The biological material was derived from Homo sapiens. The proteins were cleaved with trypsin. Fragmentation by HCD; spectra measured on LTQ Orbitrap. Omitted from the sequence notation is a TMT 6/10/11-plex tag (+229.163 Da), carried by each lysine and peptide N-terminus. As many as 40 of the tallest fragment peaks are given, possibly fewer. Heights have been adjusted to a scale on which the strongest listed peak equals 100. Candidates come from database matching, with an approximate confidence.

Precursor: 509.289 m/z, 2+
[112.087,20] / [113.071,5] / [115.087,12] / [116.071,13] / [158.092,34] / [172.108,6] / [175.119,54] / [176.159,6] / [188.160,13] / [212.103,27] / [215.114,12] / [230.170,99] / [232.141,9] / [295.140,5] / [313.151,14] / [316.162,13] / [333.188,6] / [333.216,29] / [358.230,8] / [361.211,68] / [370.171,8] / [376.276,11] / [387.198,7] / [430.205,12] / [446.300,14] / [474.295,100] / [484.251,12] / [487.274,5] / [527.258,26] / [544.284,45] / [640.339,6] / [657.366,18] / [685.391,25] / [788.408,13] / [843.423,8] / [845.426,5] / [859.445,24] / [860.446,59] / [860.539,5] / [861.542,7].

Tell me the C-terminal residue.
Arginine [R].

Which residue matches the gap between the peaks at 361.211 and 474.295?
A difference of 113.084 is observed; it matches leucine or isoleucine (L/I), residue mass 113.084.

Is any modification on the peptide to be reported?
None.

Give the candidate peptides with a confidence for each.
{"MLPNTGR": "99%"}

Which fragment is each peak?
175.119 -> y_1, 232.141 -> y_2, 333.188 -> y_3, 544.284 -> y_5, 657.366 -> y_6, 361.211 -> b_1, 474.295 -> b_2, 685.391 -> b_4, 158.092 -> y_1-NH3, 215.114 -> y_2-NH3, 316.162 -> y_3-NH3, 430.205 -> y_4-NH3, 527.258 -> y_5-NH3, 640.339 -> y_6-NH3, 333.216 -> a_1, 446.300 -> a_2, 212.103 -> int. PN, 295.140 -> int. PNT-H2O, 313.151 -> int. PNT, 370.171 -> int. PNTG, 112.087 -> imm. R-NH3, 230.170 -> intact tag

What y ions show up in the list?
y1, y2, y3, y5 and y6.

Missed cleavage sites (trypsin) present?
No missed cleavages.